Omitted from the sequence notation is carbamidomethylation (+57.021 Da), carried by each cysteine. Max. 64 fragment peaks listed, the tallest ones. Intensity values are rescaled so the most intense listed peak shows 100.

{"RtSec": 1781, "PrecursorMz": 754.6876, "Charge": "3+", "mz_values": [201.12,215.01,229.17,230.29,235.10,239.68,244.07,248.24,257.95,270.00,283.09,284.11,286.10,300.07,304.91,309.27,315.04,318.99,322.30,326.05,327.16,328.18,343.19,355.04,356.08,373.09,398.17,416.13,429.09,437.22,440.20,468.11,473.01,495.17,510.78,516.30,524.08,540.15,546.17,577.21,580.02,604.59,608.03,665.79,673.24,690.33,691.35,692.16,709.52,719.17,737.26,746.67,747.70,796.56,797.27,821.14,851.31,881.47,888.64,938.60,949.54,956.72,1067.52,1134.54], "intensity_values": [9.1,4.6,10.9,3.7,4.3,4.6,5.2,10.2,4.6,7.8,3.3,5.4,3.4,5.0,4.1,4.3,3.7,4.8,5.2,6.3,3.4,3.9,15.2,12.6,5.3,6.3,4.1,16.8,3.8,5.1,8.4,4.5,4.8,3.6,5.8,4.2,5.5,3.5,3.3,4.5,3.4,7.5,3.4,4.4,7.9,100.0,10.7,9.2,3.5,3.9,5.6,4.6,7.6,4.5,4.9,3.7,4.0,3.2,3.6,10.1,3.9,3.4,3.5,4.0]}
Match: EGADIAIVYKDEHEDAEETK (confidence 90%)
Mods: none
Precursor mass error: +3.3 ppm
Matched intensity: 9%
Bonds covered: 5 of 19
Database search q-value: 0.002
Protein: General stress protein 39 (ydaD, P80873)
Protein positions: 65-84
Residues the ladder does not order: E1-A3, I5-Y9, K10-D15, A16-E18, T19-K20
What each peak is: 248.24 y2, 257.95 b3, 355.04 b4-H2O, 373.09 b4, 577.21 y5, 665.79 y11^2+

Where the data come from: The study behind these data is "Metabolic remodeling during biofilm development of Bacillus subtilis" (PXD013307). The specimen is from Bacillus subtilis subsp. subtilis NCIB 3610 = ATCC 6051 = DSM 10. Sample conditions: strain: NCIB 3610; material: pellicle biofilm cells; time: 28 h. Digestion was done with trypsin. The peptide ions were fragmented by HCD. Expect fragment mass errors of up to 0.5 m/z.